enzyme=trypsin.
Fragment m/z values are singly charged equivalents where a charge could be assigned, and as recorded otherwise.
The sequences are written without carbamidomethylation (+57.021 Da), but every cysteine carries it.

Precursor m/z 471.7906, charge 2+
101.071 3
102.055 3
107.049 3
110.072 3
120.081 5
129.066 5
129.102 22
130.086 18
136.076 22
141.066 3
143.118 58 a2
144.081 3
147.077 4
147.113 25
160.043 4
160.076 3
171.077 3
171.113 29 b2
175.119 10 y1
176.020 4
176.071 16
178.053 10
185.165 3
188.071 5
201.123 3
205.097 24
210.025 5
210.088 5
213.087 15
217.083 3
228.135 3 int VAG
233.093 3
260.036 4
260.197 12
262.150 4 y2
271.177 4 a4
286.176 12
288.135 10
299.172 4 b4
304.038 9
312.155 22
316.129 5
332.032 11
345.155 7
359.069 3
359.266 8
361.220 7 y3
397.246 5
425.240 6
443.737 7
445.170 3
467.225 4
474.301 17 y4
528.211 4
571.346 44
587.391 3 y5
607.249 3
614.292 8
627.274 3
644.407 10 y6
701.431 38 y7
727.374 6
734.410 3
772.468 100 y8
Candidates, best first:
* AVAGGLLVSR: confident, 99%
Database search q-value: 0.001; Measured neutral mass: 941.567 Da; Order not fixed by the main ion series: A1-V2